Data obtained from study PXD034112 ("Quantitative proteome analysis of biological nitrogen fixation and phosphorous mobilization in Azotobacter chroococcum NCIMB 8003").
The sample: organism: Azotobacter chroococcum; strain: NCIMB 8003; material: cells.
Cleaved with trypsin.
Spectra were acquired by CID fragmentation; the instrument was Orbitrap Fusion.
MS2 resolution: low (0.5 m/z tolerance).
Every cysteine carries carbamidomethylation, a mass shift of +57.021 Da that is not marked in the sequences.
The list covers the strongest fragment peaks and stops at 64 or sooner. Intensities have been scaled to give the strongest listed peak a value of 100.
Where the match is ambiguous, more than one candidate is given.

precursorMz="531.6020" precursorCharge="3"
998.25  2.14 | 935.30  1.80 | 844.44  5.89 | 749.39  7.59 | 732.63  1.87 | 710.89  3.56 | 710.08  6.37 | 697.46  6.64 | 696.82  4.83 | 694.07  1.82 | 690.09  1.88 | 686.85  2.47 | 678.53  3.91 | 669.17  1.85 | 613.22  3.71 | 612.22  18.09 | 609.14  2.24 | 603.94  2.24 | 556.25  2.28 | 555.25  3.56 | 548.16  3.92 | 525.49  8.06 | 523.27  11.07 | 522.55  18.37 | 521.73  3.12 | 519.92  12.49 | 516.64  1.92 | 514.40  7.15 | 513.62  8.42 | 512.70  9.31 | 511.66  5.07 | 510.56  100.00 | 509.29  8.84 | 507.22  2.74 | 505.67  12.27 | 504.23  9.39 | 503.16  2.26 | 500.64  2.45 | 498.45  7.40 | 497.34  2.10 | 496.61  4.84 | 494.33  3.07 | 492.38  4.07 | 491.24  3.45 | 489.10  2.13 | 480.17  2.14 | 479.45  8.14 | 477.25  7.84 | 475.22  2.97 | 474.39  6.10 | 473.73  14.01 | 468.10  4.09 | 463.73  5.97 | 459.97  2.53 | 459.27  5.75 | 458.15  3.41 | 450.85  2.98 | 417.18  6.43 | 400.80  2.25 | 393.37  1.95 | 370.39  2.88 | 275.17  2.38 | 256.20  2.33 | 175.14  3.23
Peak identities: 175.14 -> y1, 555.25 -> y5, 612.22 -> y6, 749.39 -> y7, 512.70 -> y9^2, 256.20 -> b2, 697.46 -> b6, 844.44 -> b7, 519.92 -> b9^2, 710.08 -> b13^2, 473.73 -> b13^3, 510.56 -> b9-H2O^2, 613.22 -> y6 M+1
Sequence: VRLEAQM(+15.99)HGGGHER
Confidence: very strong, 99%
Close rivals: none
Modifications: oxidation on M7 | Error: +12.8 ppm | Cleavages seen: 7 of 13 | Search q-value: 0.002 | Observed mass: 1591.784 Da | Order taken from the database: V1-R2, L3-A5, G10-E13